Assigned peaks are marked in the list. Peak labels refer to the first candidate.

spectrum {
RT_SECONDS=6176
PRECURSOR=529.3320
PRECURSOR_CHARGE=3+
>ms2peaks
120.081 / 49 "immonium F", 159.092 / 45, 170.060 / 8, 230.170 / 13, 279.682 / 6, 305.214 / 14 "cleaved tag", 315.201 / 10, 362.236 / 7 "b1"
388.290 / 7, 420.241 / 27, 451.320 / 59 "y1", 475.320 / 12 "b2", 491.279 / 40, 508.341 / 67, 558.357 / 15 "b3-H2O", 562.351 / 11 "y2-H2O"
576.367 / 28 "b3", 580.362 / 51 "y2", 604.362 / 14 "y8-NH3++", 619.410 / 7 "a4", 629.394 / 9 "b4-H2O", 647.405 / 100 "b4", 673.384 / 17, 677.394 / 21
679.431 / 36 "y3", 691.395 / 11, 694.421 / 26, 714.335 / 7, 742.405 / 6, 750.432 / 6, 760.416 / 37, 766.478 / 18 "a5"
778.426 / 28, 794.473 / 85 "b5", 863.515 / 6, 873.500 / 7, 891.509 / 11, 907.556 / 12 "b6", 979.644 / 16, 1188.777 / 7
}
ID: (tmtpro)-GITAFIVEK(tmtpro)
Confidence in the match: confident, 99%
Chemical formula: C62[13C]14H126N12[15N]4O19; Intensity explained: 55%; Bonds covered: 8 of 8; From protein: Isovaleryl-CoA dehydrogenase, mitochondrial (Ivd, Q9JHI5); Location: 222-230; Organism: Mus musculus; Observed mass: 1584.974 Da

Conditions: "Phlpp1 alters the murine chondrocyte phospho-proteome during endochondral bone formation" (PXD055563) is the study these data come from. The biological source of the sample is Mus musculus. Recorded for this sample: material: chondrocytes; extract: total protein (unenriched); fraction: 05. Digestion protease: trypsin. The spectra were recorded on Orbitrap Fusion Lumos.